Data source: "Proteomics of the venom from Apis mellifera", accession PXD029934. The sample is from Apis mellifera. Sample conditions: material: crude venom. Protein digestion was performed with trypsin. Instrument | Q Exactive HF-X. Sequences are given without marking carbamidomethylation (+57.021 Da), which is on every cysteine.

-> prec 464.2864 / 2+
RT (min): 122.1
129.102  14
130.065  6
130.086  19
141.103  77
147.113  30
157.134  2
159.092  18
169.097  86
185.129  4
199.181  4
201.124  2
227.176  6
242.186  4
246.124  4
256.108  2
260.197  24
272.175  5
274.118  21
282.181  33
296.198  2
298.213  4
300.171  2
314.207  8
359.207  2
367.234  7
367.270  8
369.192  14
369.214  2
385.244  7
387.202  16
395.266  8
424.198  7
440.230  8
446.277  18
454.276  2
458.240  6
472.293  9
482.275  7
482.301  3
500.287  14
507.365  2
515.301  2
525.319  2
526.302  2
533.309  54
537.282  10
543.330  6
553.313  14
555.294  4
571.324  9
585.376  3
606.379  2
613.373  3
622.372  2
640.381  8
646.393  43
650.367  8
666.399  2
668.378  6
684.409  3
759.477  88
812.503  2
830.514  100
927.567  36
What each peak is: 147.113 [y1 +K], 260.197 [y2 +I], 446.277 [y3 +W], 533.309 [y4 +S], 646.393 [y5 +I], 759.477 [y6 +L], 830.514 [y7 +A], 169.097 [b2 +PA], 282.181 [b3 +L], 395.266 [b4 +I], 482.301 [b5 +S], 668.378 [b6 +W], 129.102 [y1-H2O], 130.086 [y1-NH3], 242.186 [y2-H2O], 515.301 [y4-H2O], 812.503 [y7-H2O], 650.367 [b6-H2O], 141.103 [a2], 367.270 [a4], 640.381 [a6], 927.567 [precursor], 157.134 [internal AL-CO], 185.129 [internal AL], 199.181 [internal LI-CO], 201.124 [internal IS], 227.176 [internal LI], 246.124 [internal SW-CO], 256.108 [internal SW-H2O], 272.175 [internal WI-CO], 274.118 [internal SW], 296.198 [internal LIS-H2O], 298.213 [internal ALI], 300.171 [internal WI], 314.207 [internal LIS], 369.192 [internal ISW-H2O], 385.244 [internal ALIS], 387.202 [internal ISW], 500.287 [internal LISW], 159.092 [immonium W]
Top candidate: PALISWIK
Confidence: secure
Molecular formula: C46H74N10O10
Calculated monoisotopic mass: 926.5589 Da
Mass error: -0.7 ppm
Bond coverage: 7 of 7
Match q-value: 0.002
Protein: Melittin (MELT, P01501)
Organism: Apis mellifera